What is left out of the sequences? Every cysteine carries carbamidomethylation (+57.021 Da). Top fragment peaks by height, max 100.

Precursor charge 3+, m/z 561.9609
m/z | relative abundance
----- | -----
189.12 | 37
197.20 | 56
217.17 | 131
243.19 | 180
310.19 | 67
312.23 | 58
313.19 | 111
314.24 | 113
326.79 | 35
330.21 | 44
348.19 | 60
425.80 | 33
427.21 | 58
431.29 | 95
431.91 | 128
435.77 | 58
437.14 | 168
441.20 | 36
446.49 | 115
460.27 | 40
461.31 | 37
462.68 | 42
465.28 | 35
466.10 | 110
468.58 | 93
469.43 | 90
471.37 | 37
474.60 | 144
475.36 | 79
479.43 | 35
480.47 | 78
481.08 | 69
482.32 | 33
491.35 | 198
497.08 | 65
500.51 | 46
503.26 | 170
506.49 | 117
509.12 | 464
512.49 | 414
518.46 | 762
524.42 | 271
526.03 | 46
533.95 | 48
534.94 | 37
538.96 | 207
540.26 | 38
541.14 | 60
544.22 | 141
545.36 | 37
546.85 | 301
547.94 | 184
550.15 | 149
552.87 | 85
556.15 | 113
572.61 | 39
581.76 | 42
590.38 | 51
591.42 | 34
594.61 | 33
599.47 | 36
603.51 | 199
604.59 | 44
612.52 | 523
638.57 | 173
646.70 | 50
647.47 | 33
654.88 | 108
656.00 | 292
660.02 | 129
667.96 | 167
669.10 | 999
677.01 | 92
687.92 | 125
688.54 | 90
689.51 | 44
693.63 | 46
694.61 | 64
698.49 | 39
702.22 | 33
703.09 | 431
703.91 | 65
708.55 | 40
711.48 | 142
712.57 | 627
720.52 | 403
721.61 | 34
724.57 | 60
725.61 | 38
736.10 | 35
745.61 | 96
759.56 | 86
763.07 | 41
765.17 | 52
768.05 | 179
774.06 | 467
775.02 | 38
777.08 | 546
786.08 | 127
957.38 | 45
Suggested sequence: HGDSVRNSKIEISEL
How sure: 0.99
Other possibilities: -
Precursor mass error: +1.3 ppm | Intensity explained: 46% | Bonds covered: 9 of 14 | Protein's organism: Homo sapiens
Peak identities:
243.19,y2-H2O
310.19,b3
330.21,y3-H2O
348.19,y3
446.49,b12+++
491.35,b9++
518.46,b14+++
538.96,b10-H2O++
556.15,precursor-H2O+++
590.38,y5
603.51,b11-H2O++
612.52,b11++
660.02,b12-H2O++
669.10,b12++
687.92,y12++
703.09,y6
703.91,y6 isotope
712.57,b13++
745.61,y13++
768.05,b14-H2O++
774.06,y14++
777.08,b14++

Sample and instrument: Species: Homo sapiens. The sample: method: Orbitrap Fusion Lumos, chymotrypsin digest, CID. Digestion of the proteins employed chymotrypsin. Tandem mass spectra were obtained by CID. Fragment tolerance: 0.5 m/z.